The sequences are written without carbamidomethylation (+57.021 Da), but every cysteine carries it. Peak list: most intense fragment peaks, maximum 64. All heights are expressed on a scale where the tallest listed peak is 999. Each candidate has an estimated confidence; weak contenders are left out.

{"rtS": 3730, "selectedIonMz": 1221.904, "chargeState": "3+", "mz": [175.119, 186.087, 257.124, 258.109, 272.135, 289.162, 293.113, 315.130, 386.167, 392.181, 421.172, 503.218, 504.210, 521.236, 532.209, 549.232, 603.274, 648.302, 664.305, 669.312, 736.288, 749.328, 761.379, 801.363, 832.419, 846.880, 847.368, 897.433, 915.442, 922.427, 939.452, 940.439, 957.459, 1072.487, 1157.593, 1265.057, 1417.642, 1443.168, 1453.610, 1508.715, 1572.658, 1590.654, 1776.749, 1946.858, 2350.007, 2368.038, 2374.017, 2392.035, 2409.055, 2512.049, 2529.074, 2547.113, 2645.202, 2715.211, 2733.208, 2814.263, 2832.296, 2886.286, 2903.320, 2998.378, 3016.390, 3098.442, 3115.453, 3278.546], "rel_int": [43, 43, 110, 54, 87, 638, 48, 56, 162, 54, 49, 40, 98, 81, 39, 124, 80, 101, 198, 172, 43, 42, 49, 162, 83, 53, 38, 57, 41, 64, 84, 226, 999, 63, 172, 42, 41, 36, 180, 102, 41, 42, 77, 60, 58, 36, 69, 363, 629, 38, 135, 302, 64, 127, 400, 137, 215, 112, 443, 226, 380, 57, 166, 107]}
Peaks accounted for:
175.119,y1
289.162,y2
664.305,y5
957.459,y7
1072.487,y8
846.880,y13 2+
2547.113,y20
2733.208,y22
2832.296,y23
2903.320,y24
3016.390,y25
1508.715,y25 2+
3115.453,y26
3278.546,y27
257.124,b3
386.167,b4
549.232,b5
648.302,b6
761.379,b7
832.419,b8
272.135,y2-NH3
939.452,y7-H2O
940.439,y7-NH3
2392.035,y19-H2O
2529.074,y20-H2O
1265.057,y20-H2O 2+
2715.211,y22-H2O
2814.263,y23-H2O
2886.286,y24-NH3
1443.168,y24-H2O 2+
2998.378,y25-H2O
3098.442,y26-NH3
532.209,b5-NH3
521.236,a5
186.087,GQ internal
258.109,QE internal
293.113,EY internal
315.130,GQE internal
392.181,EYV internal
421.172,QEY internal
736.288,PEQHED internal
Suggested sequence: AGQEYVLAVSVHPYQNSQPEQHEDHRPYDNR
Est. probability: 0.90
PTMs: none; Chemical formula: C158H231N49O53; Monoisotopic mass: 3662.6887 Da; Share of listed intensity explained: 75%; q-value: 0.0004; Protein match: Hemocyanin C-terminal domain-containing protein (g.21748, A0A1B6F5E8); Order not fixed by the main ion series: A1-Q3, S10-V11, H12-Q18, P19-E23, H25-R26, P27-D29

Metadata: Recorded for this sample: organism: Cuerna striata; material: spermatostyles (pooled from several males); extract: SDS-PAGE gel slice, in-gel tryptic digest; fraction: gel slice 2. The peptides result from digestion with trypsin. Acquisition instrument: Orbitrap Fusion Lumos.